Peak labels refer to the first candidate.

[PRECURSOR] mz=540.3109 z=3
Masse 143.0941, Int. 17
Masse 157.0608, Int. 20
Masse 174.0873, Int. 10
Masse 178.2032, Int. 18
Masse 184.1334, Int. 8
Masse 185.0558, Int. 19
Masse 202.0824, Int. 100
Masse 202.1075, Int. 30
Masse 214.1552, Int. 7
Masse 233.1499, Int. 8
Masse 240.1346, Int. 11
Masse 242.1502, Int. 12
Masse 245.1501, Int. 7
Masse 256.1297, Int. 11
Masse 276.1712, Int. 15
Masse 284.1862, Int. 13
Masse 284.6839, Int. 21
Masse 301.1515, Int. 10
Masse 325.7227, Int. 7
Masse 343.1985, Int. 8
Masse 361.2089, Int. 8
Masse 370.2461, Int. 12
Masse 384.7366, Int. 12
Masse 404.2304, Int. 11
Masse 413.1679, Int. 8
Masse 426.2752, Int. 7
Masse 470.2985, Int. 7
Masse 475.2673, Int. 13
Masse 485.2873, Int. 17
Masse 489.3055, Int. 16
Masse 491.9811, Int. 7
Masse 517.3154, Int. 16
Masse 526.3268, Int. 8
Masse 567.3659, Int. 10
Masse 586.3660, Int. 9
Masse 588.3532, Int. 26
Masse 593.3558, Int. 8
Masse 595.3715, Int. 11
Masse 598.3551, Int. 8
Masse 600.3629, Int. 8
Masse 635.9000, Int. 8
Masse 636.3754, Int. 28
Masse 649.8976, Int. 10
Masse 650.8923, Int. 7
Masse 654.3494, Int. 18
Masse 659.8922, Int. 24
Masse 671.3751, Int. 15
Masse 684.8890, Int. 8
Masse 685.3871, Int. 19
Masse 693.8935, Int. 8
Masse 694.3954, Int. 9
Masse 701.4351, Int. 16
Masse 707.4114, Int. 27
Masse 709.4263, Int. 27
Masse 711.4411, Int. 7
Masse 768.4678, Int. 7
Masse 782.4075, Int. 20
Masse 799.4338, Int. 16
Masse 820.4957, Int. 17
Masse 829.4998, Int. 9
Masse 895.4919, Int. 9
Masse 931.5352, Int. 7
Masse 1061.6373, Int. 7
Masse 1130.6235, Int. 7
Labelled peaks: y2 +IT at 233.1499, y3 +Q at 361.2089, y4 +K at 489.3055, y5 +F at 636.3754, y6 +A at 707.4114, y7 +L at 820.4957, y9 +IQ at 1061.6373, y10 2+ +K at 595.3715, y11 2+ +E at 659.8922, y12 2+ +V at 709.4263, b2 +SN at 202.0824, b3 +V at 301.1515, b6 +EKI at 671.3751, b7 +Q at 799.4338, b10 +LAF at 1130.6235, b12 2+ +KQ at 693.8935, y3-H2O at 343.1985, y8-NH3 at 931.5352, y10-H2O 2+ at 586.3660, y11-H2O 2+ at 650.8923, b2-NH3 at 185.0558, b4-NH3 at 413.1679, b6-NH3 at 654.3494, b7-NH3 at 782.4075, b8-NH3 at 895.4919, b12-H2O 2+ at 684.8890, a2 at 174.0873, IQ-CO internal at 214.1552, IQ internal at 242.1502, FK internal at 276.1712, KIQ internal at 370.2461, FKQ internal at 404.2304, IQLA internal at 426.2752, VEKI internal at 470.2985, AFKQ internal at 475.2673, FKQI internal at 517.3154, b12 2+ isotope at 694.3954
Sequence: SNVEKIQLAFKQIT (prob. 0.99)
Modified residues: none; Chemical formula: C73H123N19O22; Theoretical neutral mass: 1617.9090 Da; Mass error: +1.1 ppm; Explained intensity: 62%; Bonds covered: 11 of 13; Species: Physcomitrium patens; Precursor neutral mass: 1617.911 Da; Residues the ladder does not order: S1-N2, I13-T14

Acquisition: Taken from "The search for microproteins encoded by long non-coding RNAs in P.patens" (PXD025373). The sample was prepared from Physcomitrium patens. Proteolytic digestion was not part of the sample preparation. Instrument: Q Exactive HF (fragmentation by HCD).